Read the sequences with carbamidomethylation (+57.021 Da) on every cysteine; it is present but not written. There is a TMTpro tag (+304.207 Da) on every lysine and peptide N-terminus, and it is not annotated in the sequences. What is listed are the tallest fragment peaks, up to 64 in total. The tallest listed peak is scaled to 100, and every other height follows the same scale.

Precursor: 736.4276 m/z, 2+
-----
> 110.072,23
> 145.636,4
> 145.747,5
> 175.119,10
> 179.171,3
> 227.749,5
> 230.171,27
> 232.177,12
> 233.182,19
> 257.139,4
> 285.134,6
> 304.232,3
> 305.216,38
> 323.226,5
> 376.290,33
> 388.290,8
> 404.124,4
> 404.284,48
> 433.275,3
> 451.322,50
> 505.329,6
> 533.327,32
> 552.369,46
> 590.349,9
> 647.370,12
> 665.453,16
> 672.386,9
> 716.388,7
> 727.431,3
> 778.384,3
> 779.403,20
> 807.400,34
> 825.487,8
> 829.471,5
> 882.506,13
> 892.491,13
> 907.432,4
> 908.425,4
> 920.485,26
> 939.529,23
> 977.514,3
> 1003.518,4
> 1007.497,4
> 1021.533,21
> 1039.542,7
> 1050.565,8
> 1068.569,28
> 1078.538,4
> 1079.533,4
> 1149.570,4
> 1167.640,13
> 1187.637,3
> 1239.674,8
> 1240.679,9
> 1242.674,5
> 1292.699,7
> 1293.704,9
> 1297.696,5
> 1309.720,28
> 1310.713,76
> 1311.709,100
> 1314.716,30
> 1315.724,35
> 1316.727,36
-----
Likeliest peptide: VEGGCLTK
Probability: 50%
Other candidates: VEGGCITK [50%]
The sequence fits with Ile and with Leu.
Fragment matches, taking the likeliest candidate:
305.216	tag ion
376.290	a1
404.124	EGGC internal
404.284	b1
451.322	y1
505.329	a2
533.327	b2
552.369	y2
590.349	b3
647.370	b4
665.453	y3
779.403	a5
807.400	b5
825.487	y4
882.506	y5
892.491	a6
920.485	b6
939.529	y6
1003.518	b7-18
1021.533	b7
1050.565	y7-18
1068.569	y7

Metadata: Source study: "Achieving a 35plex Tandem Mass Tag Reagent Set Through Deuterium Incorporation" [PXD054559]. Sample organism: Homo sapiens. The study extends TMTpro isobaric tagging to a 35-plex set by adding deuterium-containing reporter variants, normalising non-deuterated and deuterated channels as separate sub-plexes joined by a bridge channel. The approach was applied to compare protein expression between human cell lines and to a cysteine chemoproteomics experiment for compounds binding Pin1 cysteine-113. Sample details: material: cells. The peptides result from digestion with trypsin. The spectra were recorded with HCD fragmentation.